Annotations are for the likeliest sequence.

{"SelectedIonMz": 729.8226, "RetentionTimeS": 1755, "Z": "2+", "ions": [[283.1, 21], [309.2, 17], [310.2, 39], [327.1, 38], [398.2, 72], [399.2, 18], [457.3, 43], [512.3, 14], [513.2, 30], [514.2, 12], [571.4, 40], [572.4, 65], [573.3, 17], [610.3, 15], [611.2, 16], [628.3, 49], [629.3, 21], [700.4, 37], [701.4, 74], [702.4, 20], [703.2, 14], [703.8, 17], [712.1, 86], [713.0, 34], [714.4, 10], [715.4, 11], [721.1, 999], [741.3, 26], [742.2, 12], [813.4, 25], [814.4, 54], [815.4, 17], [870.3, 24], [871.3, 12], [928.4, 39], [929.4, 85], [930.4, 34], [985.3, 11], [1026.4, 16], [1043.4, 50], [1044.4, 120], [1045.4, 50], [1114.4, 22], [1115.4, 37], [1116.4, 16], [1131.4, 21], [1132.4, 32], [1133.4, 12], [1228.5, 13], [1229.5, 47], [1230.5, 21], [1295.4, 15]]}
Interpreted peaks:
ion	m/z
y2 +YK	310.2
y3 +F	457.3
y4 +N	571.4
y5 +E	700.4
y6 +L	813.4
y7 +D	928.4
y8 +D	1043.4
y9 +A	1114.4
y10 +N(deam)	1229.5
b3-18	327.1
b4-18	398.2
b5-18	513.2
b6-18	628.3
b7-18	741.3
b8-18	870.3
b10-18	1131.4
b10-17	1132.4
parent-18^2+	721.1
b10-17 13C	1133.4
y10 13C	1230.5
Best hit: QTN(deam)ADDLENFYK (likely, 70%); else QTNADDLEN(deam)FYK (unlikely, 10%); else other (unlikely, 20%)
Same sequence; the site is what is uncertain.
Protein match: Trimethylamine methyltransferase (B2M23_02255, A0AAC9QRJ9); Species: Eubacterium limosum

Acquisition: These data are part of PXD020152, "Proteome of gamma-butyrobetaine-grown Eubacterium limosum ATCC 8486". The sample material stems from Eubacterium limosum. Recorded for this sample: strain: ATCC 8486; genome: CP019962.1; material: cells; treatment: gamma-butyrobetaine as growth substrate; dose: 50 mM; medium: defined anaerobic low salt medium. The proteins had been digested by trypsin. MS/MS acquired on Orbitrap Fusion. Expect fragment mass errors of up to 0.5 m/z.